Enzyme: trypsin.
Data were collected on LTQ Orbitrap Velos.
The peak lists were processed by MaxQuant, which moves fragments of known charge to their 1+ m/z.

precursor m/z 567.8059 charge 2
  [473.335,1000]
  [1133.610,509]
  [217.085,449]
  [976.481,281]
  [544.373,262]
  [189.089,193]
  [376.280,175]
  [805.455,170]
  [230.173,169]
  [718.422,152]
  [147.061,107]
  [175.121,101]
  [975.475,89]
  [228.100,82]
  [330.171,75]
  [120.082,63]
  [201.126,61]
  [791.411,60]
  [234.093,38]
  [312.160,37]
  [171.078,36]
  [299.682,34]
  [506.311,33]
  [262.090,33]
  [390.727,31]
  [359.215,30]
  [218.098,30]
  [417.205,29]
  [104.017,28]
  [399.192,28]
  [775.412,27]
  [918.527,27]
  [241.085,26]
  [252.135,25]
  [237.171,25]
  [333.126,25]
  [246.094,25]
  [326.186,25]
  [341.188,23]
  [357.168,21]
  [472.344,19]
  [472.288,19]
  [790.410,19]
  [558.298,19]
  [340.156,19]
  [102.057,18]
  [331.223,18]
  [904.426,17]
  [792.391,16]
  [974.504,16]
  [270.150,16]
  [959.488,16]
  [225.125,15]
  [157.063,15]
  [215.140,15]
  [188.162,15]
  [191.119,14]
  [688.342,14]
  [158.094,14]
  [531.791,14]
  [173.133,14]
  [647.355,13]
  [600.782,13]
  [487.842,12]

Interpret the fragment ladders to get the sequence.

Precursor m/z 567.8059 at 2+ works out to 1133.597 Da neutral mass.

Starting from water plus a proton (19.018), the y series reads from the C-terminus:
y1 376.280: +357.262 = K(+229.16)
y2 473.335: +97.055 = P
y3 544.373: +71.038 = A
y4 718.422: +174.049 = C(+71.04)
y5 805.455: +87.033 = S
From the last y ion to the intact peptide (MH+): 329.15 = a stretch that the mass alone does not identify

b series, read from the N-terminus, starting from a proton (1.007):
b2 217.085: +216.078 = possibly D + T, or E + S (order not shown)
b3 330.171: +113.086 = L/I
b4 417.205: +87.034 = S

From these steps alone: <gap 216.078>LSC[+71.0371]APK[+229.1629]. Read L as L or I.

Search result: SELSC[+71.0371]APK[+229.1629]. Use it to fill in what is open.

SE accounts for the 216.078 gap (calc. 216.075).
Its calculated mass is 1133.595 Da, and the precursor gives 1133.597.

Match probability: 0.99
Matched peaks: 473.34 = y2, 217.09 = b2, 544.37 = y3, 189.09 = a2, 376.28 = y1, 805.46 = y5, 230.17 = tag ion, 718.42 = y4, 330.17 = b3, 201.13 = LS internal, 234.09 = SC[+71.0371]-CO internal, 312.16 = b3-H2O, 262.09 = SC[+71.0371] internal, 218.10 = C[+71.0371]A-CO internal, 417.21 = b4, 399.19 = b4-H2O, 333.13 = SC[+71.0371]A internal, 246.09 = C[+71.0371]A internal, 102.06 = Imm-E, 173.13 = LS-CO internal